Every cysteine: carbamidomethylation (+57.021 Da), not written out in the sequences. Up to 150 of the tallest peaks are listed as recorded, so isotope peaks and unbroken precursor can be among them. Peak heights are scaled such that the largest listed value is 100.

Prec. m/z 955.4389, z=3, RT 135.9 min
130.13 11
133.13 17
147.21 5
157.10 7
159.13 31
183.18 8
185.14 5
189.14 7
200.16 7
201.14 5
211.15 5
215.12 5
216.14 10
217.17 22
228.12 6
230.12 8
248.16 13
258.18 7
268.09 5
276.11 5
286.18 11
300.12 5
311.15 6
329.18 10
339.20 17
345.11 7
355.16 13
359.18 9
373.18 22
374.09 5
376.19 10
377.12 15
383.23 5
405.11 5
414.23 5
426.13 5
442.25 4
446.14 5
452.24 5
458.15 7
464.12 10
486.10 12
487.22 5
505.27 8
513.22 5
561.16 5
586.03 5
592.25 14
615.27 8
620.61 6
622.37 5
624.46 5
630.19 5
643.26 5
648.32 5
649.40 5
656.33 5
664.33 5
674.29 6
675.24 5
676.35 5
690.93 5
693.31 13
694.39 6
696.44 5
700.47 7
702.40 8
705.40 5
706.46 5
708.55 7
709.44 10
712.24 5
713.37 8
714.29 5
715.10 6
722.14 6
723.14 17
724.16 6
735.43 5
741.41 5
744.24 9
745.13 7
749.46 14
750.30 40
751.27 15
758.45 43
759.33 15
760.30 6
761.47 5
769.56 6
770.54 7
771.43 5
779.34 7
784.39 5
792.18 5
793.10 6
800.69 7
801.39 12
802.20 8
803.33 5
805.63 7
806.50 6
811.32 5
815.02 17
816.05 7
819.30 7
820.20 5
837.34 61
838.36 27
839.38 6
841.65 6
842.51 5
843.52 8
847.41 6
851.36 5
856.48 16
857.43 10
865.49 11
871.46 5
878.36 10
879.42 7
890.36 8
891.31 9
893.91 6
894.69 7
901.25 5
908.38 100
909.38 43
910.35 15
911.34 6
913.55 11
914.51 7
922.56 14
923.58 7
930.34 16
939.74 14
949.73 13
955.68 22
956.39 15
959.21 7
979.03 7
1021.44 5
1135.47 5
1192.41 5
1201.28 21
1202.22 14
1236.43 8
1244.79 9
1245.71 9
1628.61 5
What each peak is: no ion series assigned
Peptide candidates: unknown

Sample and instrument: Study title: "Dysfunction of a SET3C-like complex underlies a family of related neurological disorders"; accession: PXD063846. Sample source (organism): Mus musculus. Sample details: material: cells; treatment: bait: wild-type EGFP-ANKRD11. For digestion, trypsin was used. Fragmentation was carried out by HCD. Fragment masses are of low resolution, good to about 0.5 m/z.